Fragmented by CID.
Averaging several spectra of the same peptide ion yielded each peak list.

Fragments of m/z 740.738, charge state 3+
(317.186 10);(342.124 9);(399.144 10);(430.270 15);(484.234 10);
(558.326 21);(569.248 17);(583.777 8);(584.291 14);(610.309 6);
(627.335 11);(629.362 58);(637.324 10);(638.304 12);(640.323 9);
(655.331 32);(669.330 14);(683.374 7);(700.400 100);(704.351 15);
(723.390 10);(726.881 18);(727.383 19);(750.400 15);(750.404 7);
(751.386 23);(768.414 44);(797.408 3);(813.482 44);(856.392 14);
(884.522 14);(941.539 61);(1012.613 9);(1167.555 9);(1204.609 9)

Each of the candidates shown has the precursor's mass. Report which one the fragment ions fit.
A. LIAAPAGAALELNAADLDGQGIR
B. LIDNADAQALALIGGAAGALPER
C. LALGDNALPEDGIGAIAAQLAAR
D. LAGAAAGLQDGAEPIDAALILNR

Which one? C, LALGDNALPEDGIGAIAAQLAAR. Number of matched b and y ions: 0 for A, 0 for B, 12 for C and 0 for D.

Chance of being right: 99%
Fragment assignments: 700.400 = y7, 941.539 = y10, 629.362 = y6, 813.482 = y8, 768.414 = b8, 655.331 = b7, 751.386 = b8-NH3, 558.326 = y5, 727.383 = y15^2 isotope, 726.881 = y15^2, 569.248 = PEDGIG internal, 430.270 = y4, 884.522 = y9, 584.291 = b6, 638.304 = b7-NH3, 627.335 = a7, 399.144 = PEDG internal, 637.324 = b7-H2O, 317.186 = y3, 342.124 = PED internal, 683.374 = y7-NH3, 750.404 = b8-H2O